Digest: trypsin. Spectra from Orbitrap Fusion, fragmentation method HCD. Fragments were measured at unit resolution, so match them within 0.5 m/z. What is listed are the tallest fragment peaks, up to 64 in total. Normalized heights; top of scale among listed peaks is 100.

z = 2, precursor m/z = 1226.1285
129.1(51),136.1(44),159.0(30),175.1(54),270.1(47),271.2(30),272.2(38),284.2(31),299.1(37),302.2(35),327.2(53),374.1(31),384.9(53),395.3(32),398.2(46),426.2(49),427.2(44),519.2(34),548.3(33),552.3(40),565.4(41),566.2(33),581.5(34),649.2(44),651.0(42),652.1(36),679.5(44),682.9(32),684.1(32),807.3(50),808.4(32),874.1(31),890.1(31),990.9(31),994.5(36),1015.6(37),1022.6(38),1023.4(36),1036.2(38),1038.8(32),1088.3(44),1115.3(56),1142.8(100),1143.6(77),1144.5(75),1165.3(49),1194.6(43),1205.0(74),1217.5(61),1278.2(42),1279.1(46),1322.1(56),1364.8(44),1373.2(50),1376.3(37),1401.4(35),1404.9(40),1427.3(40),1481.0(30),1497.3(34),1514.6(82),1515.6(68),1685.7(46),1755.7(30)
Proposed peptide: VGLGVK[Carbamyl]VAGITQDFTDGTTTNTGR
Chance of being right: 40%
Lower-ranked matches: another sequence or form, probability 60%
Neutral mass: 2450.242 Da
Annotated peaks: 129.1 (a2), 175.1 (y1), 270.1 (b3), 327.2 (b4), 398.2 (a5), 426.2 (b5), 548.3 (y5), 649.2 (y6), 807.3 (y8), 808.4 (y8 isotope), 1023.4 (y10), 1514.6 (y14), 1515.6 (y14 isotope), 1755.7 (y17)